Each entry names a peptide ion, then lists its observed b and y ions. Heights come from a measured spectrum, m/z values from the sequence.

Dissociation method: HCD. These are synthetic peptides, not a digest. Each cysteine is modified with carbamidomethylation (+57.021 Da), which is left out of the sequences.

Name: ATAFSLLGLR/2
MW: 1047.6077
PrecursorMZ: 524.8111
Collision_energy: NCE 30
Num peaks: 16
173.092 37 b2
175.119 7 y1
244.129 6 b3
288.203 3 y2
345.224 39 y3
391.198 3 b4
403.250 5 y7^2
458.309 38 y4
478.230 2 b5
489.293 1 y9^2
571.393 31 y5
591.314 1 b6
658.425 100 y6
805.493 73 y7
876.530 76 y8
977.578 2 y9

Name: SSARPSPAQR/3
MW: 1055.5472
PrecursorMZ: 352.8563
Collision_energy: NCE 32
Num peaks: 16
175.071 13 b2
175.119 73 y1
201.608 3 b4^2
236.137 9 y4^2
303.178 16 y2
328.180 9 y6^2
374.215 26 y3
402.210 8 b4
406.230 8 y7^2
441.749 89 y8^2
471.267 42 y4
485.265 100 y9^2
499.262 14 b5
558.299 22 y5
586.294 11 b6
655.352 63 y6

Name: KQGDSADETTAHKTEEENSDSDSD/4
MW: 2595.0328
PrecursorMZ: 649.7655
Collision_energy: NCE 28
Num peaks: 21
134.045 49 y1
221.077 42 y2
429.209 3 b4
619.941 3 b17^3
621.273 4 b12^2
632.252 2 y17^3
657.956 9 b18^3
685.321 3 b13^2
686.966 7 b19^3
702.305 9 b7
725.309 52 b20^3
754.319 16 b21^3
792.662 100 b22^3
800.366 6 b15^2
821.672 23 b23^3
831.348 3 b8
864.887 5 b16^2
929.409 8 b17^2
986.430 4 b18^2
1087.459 3 b20^2
1104.480 3 b11

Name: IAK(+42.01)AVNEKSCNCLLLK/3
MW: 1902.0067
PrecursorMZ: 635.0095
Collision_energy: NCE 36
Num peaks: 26
147.113 62 y1
185.128 43 b2
260.197 61 y2
355.234 78 b3
373.281 30 y3
426.271 12 b4
486.365 5 y4
525.340 4 b5
568.302 19 y9^2
629.316 4 b11^2
632.823 15 y10^2
646.396 12 y5
689.844 38 y11^2
709.332 3 b12^2
739.379 37 y12^2
760.439 17 y6
774.897 61 y13^2
859.950 28 y14^2
895.469 37 y15^2
920.469 28 y7
1007.501 100 y8
1135.596 45 y9
1264.639 19 y10
1378.682 36 y11
1477.750 15 y12
1548.787 4 y13

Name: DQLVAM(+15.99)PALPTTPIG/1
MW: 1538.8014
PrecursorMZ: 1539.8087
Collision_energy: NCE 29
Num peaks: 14
244.093 9 b2
286.176 29 y3
357.177 25 b3
387.224 9 y4
456.245 21 b4
527.282 31 b5
585.324 100 y6
674.318 84 b6
698.408 32 y7
842.408 46 b8
866.498 86 y9
955.492 100 b9
1013.534 10 y10
1254.640 8 b12